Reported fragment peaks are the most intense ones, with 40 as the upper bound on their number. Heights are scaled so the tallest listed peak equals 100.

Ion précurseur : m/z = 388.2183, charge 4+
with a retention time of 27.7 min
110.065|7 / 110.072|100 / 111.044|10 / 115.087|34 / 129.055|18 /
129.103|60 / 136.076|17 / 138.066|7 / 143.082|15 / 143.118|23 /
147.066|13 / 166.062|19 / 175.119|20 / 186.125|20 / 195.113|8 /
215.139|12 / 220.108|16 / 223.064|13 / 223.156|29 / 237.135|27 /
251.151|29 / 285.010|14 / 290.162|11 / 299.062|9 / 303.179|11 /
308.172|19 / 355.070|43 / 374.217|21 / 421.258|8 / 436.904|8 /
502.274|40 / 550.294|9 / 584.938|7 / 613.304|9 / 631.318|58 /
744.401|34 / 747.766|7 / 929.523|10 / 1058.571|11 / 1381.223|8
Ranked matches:
  AAVHLEGKIEQAQR (high, 99%)
Mods: none
Elemental formula: C66H112N22O21
Monoisotopic mass: 1548.8372 Da
Source protein: Vinculin (VCL, P18206)
Protein positions: 489-502
Species: Homo sapiens
Neutral mass: 1548.844 Da
Explained peaks:
* 110.072 = immonium H
* 631.318 = y5
* 502.274 = y4
* 744.401 = y6
* 115.087 = a2
* 223.156 = internal-HL-CO
* 251.151 = internal-HL
* 237.135 = internal-VH
* 374.217 = y3
* 175.119 = y1
* 186.125 = internal-GK
* 308.172 = internal-AVH
* 143.082 = b2
* 1058.571 = y9
* 303.179 = y2
* 929.523 = y8
* 613.304 = y5-H2O
* 421.258 = internal-AVHL
* 436.904 = y11 3+

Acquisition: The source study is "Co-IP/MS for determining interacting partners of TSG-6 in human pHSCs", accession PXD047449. The sample was obtained from Homo sapiens. Recorded for this sample: material: primary hepatic stellate cells; treatment: recombinant His-tagged TSG-6; time: 2 h; extract: anti-His tag co-immunoprecipitation. The proteins underwent trypsin digestion. How were the spectra acquired? On Orbitrap Fusion, using HCD.